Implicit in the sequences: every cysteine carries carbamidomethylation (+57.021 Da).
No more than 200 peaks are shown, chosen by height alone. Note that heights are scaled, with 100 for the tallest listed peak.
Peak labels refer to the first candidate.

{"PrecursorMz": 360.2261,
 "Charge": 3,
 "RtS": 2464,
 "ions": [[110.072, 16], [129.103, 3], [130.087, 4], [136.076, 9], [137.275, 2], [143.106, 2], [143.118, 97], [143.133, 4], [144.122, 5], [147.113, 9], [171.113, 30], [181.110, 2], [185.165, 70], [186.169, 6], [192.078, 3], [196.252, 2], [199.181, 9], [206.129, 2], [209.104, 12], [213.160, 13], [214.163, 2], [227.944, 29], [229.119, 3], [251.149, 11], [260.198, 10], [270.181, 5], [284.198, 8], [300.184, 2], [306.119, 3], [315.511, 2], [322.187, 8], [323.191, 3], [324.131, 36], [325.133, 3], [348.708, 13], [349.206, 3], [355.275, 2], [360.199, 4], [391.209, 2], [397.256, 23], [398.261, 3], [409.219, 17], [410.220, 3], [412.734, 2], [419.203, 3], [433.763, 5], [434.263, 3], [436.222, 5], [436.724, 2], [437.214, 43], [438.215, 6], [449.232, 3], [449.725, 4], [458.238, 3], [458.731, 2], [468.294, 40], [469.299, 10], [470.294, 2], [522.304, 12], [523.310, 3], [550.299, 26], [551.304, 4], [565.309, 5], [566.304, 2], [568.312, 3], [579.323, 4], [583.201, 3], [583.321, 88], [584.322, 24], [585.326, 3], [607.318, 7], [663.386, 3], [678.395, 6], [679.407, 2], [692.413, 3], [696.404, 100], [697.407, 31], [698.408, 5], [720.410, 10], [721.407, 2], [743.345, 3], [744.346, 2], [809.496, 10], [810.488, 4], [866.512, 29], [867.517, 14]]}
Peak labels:
ion	m/z
imm H	110.072
y1-H2O	129.103
y1-NH3	130.087
internal LG-CO	143.118
internal LG-CO isotope	144.122
y1	147.113
internal LG	171.113
internal AH-CO	181.110
a2	185.165
a2 isotope	186.169
internal AH	209.104
b2	213.160
b2 isotope	214.163
internal LD	229.119
internal HL	251.149
y2	260.198
b3	270.181
internal LGL	284.198
internal AHL	322.187
internal AHL isotope	323.191
internal DAH	324.131
internal DAH isotope	325.133
y6²⁺	348.708
y6²⁺ isotope	349.206
y3	397.256
y3 isotope	398.261
y8²⁺	433.763
y8²⁺ isotope	434.263
internal LDAH	437.214
internal LDAH isotope	438.215
y4	468.294
y4 isotope	469.299
y5-H2O	565.309
y5	583.321
y5 isotope	584.322
y5 2nd isotope	585.326
y6-H2O	678.395
y6	696.404
y6 isotope	697.407
y6 2nd isotope	698.408
y7	809.496
y8	866.512
y8 isotope	867.517
Candidate peptides:
1. VLGLLDAHLK, near certain, 99%
Modified residues: none
Calculated mass: 1077.6546 Da
Precursor error: +1.7 ppm
Matched intensity: 79%
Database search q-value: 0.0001

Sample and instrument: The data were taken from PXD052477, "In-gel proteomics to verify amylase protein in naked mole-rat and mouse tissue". The study covers Mus musculus and Heterocephalus glaber. Experimental condition: extract: in-gel tryptic digest. Enzymatic digestion was performed using trypsin. The instrument was Orbitrap Exploris 480, and the fragmentation method was HCD.